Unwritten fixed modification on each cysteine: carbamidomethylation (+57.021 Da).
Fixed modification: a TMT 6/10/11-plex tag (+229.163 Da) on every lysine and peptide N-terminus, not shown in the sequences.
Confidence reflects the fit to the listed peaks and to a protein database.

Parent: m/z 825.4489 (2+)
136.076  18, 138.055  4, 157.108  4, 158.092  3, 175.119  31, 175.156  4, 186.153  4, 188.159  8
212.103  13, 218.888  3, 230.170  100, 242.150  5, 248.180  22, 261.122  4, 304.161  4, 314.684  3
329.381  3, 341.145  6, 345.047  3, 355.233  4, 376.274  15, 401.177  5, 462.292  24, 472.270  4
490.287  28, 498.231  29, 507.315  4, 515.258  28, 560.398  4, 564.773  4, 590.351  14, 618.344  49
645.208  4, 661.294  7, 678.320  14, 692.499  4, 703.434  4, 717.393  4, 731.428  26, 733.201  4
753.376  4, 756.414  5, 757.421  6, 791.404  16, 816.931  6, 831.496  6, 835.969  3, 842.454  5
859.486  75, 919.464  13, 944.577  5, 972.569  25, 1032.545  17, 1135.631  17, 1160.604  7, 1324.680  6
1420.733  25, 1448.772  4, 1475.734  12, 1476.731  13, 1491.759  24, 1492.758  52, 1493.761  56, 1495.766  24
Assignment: PYQLQIYPNER 99%
Modified residues: only the fixed ones | Molecular formula: C73[13C]4H117N18[15N]O21 | Monoisotopic mass: 1648.8776 Da | Mass error: +3.4 ppm | Bond coverage: 8 of 10 | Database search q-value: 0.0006 | Source protein: Dipeptidyl peptidase 9 (DPP9, Q86TI2) | Protein's organism: Homo sapiens | Neutral mass: 1648.883 Da | Order taken from the database: P1-Y2, P8-N9
Peak identities:
175.119	y1
304.161	y2
515.258	y4
678.320	y5
791.404	y6
919.464	y7
1032.545	y8
1160.604	y9
490.287	b2
618.344	b3
731.428	b4
859.486	b5
972.569	b6
1135.631	b7
157.108	y1-H2O
158.092	y1-NH3
401.177	y3-NH3
498.231	y4-NH3
661.294	y5-NH3
472.270	b2-H2O
842.454	b5-NH3
462.292	a2
590.351	a3
703.434	a4
831.496	a5
944.577	a6
816.931	precursor-NH3(2+)
212.103	internal-PN
242.150	internal-QL
261.122	internal-YP
341.145	internal-PNE
355.233	internal-LQI
136.076	imm(Y)
230.170	tag ion

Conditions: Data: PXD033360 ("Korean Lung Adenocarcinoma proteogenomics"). Species sampled: Homo sapiens. Conditions of this sample: material: lung tissue; clinical group: never-smoker lung adenocarcinoma without EGFR or ALK alteration; extract: tryptic peptides, high-pH reversed-phase fraction, global proteome; fraction: 3. Digest: trypsin. Note that the data were acquired on Q Exactive with HCD fragmentation.